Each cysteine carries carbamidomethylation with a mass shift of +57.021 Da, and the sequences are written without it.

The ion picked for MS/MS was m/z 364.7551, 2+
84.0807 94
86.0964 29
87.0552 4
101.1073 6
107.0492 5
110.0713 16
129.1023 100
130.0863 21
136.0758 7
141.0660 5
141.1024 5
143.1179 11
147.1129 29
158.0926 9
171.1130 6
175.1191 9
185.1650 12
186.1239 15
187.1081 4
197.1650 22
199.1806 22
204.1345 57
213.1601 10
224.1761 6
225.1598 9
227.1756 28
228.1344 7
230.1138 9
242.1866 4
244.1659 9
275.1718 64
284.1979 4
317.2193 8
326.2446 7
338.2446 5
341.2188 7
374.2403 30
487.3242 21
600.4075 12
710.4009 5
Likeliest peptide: KLIVAGK (firm)
Chemical formula: C34H65N9O8; Calculated mass: 727.4956 Da; Error: +0.1 ppm; Explained intensity: 86%; Bonds covered: 6 of 6; Species: Mus musculus; Residues the ladder does not order: none
Explained peaks: 84.0807: Imm-K-NH3, 86.0964: Imm-L/I, 101.1073: a1, 129.1023: y1-H2O, 130.0863: y1-NH3, 143.1179: internal VA-CO, 147.1129: y1, 171.1130: internal VA, 185.1650: internal IV-CO, 186.1239: y2-H2O, 187.1081: y2-NH3, 199.1806: internal LI-CO, 204.1345: y2, 213.1601: internal IV, 224.1761: b2-H2O, 225.1598: b2-NH3, 227.1756: internal LI, 228.1344: internal VAG, 242.1866: b2, 244.1659: y5^2+, 275.1718: y3, 284.1979: internal IVA, 326.2446: internal LIV, 338.2446: b3-NH3, 341.2188: internal IVAG, 374.2403: y4, 487.3242: y5, 600.4075: y6

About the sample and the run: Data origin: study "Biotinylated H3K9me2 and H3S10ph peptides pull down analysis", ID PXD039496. Taxon: Mus musculus. The sample: strain: EGFP-SSC cell line; material: spermatogonial stem cell lysate; treatment: H3S10ph peptide bait; time: 48 h differentiation co-culture; extract: biotin-streptavidin peptide pull-down, on-bead digest. Protease: trypsin. Spectra from Orbitrap Fusion Lumos. Peaks come from MaxQuant's processed lists, in which most multiply charged fragments are given as 1+.